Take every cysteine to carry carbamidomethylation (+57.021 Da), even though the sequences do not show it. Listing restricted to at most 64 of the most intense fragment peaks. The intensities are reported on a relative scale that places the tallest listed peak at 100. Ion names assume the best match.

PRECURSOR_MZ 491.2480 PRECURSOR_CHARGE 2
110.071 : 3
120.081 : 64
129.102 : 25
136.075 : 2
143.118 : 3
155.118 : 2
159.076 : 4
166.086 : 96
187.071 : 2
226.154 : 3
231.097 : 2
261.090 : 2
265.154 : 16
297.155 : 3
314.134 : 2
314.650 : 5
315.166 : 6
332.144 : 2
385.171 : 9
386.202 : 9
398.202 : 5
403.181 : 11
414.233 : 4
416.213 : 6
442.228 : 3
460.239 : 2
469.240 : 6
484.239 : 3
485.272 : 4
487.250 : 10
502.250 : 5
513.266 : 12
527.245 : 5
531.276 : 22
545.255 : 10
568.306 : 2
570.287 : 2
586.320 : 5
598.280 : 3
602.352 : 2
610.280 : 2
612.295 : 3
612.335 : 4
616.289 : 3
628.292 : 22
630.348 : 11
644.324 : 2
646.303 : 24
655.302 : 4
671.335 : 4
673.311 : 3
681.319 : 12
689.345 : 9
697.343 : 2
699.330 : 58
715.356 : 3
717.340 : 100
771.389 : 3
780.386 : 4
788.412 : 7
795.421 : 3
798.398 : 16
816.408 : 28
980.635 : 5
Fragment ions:
y1: 166.086
y2: 265.154
y7: 795.421
b2: 187.071
b3: 315.166
b4: 416.213
b5: 545.255
b6: 646.303
b7: 717.340
b8: 816.408
b3-H2O: 297.155
b4-H2O: 398.202
b5-H2O: 527.245
b6-H2O: 628.292
b6-H2O++: 314.650
b7-H2O: 699.330
b8-H2O: 798.398
a2: 159.076
a7: 689.345
a8: 788.412
int TE: 231.097
int TET-H2O: 314.134
int TET: 332.144
int TETA: 403.181
int KTET: 460.239
immonium F: 120.081
Sequence: DAKTETAVF (0.99)
Formula: C43H68N10O16
Precursor error: -0.0 ppm
Share of listed intensity explained: 72%
Bond coverage: 7 of 8

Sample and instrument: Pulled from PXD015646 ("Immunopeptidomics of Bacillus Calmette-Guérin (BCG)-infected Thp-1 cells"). Sample conditions: organism: Homo sapiens infected with Mycobacterium bovis BCG; strain: THP-1; material: macrophage-like cells (PMA-differentiated); treatment: infection with BCG-GFP; extract: HLA class I-bound peptides (W6/32 immunoprecipitation); fraction: pooled even HPLC fractions. Enzyme field: none; sample not digested. MS used: Orbitrap Fusion Lumos.